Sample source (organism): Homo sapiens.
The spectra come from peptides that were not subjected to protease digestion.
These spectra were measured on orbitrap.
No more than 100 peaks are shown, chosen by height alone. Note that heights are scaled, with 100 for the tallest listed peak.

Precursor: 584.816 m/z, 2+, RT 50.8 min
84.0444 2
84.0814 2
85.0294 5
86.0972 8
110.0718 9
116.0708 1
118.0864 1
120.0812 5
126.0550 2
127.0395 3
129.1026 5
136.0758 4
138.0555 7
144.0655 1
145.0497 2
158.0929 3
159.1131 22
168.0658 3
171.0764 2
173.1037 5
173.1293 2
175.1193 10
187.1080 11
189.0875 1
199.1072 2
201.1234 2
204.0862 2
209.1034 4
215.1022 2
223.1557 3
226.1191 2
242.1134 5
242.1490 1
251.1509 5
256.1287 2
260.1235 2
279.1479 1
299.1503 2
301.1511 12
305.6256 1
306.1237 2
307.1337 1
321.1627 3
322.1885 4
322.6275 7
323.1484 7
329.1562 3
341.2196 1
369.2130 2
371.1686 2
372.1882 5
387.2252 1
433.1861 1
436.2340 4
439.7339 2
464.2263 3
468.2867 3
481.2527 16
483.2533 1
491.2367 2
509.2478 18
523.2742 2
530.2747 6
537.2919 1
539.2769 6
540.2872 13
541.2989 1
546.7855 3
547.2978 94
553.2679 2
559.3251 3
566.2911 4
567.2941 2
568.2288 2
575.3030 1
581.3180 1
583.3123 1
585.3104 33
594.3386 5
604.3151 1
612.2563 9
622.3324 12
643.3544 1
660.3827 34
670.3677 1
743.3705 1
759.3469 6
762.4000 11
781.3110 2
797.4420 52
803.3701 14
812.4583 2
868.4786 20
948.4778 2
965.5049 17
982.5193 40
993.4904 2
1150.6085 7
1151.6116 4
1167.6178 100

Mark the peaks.
84.0444 -> Q-NH3 immonium, 86.0972 -> L/I immonium, 110.0718 -> H immonium, 120.0812 -> F immonium, 158.0929 -> y1-NH3, 159.1131 -> a2, 175.1193 -> y1, 187.1080 -> b2, 209.1034 -> int AH, 223.1557 -> int HI-CO, 226.1191 -> int PQ, 251.1509 -> int HI, 301.1511 -> b3, 322.1885 -> y2, 323.1484 -> int NAH, 372.1882 -> b4, 436.2340 -> int NAHI, 481.2527 -> a5, 483.2533 -> y8-NH3(2+), 491.2367 -> b5-H2O, 509.2478 -> b5, 530.2747 -> y4-NH3, 541.2989 -> y9(2+), 547.2978 -> y4, 594.3386 -> a6, 604.3151 -> b6-H2O, 622.3324 -> b6, 643.3544 -> y5-NH3, 660.3827 -> y5, 797.4420 -> y6, 868.4786 -> y7, 965.5049 -> y8-NH3, 982.5193 -> y8

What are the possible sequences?
SVNAHIPQFR
Estimated probability: 99%

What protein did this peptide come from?
Protocadherin Fat 1 (FAT1, Q14517), residues 708 to 717.

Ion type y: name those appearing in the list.
y1, y2, y4, y5, y6, y7, y8 and y9.

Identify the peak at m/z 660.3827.
m/z 660.3827 represents y5, namely the last 5 residues (IPQFR), charge 1+.

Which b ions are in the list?
b2, b3, b4, b5 and b6.